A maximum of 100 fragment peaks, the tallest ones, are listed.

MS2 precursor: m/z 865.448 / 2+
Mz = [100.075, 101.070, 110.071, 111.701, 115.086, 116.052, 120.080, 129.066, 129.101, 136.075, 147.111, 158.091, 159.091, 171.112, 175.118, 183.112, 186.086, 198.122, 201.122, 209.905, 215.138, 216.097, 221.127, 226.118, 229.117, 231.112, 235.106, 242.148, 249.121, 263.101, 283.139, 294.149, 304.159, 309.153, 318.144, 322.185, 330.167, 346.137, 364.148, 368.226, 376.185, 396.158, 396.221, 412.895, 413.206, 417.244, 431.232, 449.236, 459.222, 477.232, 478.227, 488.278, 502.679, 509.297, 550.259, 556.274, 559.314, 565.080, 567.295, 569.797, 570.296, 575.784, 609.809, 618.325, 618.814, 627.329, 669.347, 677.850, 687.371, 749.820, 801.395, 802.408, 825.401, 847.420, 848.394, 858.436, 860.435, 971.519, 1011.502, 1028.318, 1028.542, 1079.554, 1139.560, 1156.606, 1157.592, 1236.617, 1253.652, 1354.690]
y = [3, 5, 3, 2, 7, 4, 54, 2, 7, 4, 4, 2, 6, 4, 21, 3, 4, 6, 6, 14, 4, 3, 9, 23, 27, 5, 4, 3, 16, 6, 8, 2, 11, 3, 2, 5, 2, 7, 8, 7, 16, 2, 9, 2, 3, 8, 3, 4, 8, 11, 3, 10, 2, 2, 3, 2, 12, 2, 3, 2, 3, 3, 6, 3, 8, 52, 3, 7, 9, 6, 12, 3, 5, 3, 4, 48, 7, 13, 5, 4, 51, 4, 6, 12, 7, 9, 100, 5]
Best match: LDFTPQGLGNQAAIER
Estimated confidence: 99%
Modified residues: none | Monoisotopic mass: 1728.8795 Da | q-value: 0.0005 | Measured neutral mass: 1728.881 Da | Stretches of unproven order: L1-D2, G9-N10
Peaks accounted for: y12+ 1253.652 | imm. F 120.080 | y12++ 627.329 | y10+ 1028.542 | y8+ 858.436 | b2+ 229.117 | internal PQ 226.118 | y1+ 175.118 | internal FT 249.121 | b3+ 376.185 | y9+ 971.519 | y11+ 1156.606 | y5+ 559.314 | y2+ 304.159 | b4+ 477.232 | y4+ 488.278 | y6+ 687.371 | internal FT-CO 221.127 | internal PQGL 396.221 | y12-NH3+ 1236.617 | internal PQG 283.139 | internal DFT 364.148 | y3+ 417.244 | b4-H2O+ 459.222 | y12-NH3++ 618.814 | internal DFT-H2O 346.137 | y13++ 677.850 | internal PQ-CO 198.122 | a2+ 201.122 | y11-NH3+ 1139.560 | internal DF 263.101 | imm. Q 101.070 | y13+ 1354.690 | y10-NH3+ 1011.502 | internal FT-H2O 231.112 | internal QG 186.086 | internal GL 171.112 | a4+ 449.236 | internal DF-CO 235.106 | y12-H2O++ 618.325 | y13-NH3++ 669.347 | y11-NH3++ 570.296 | b5-H2O+ 556.274 | y1-NH3+ 158.091 | y11-H2O++ 569.797

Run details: The enzyme used for digestion was trypsin. Mass spectrometer used: Q Exactive HF-X.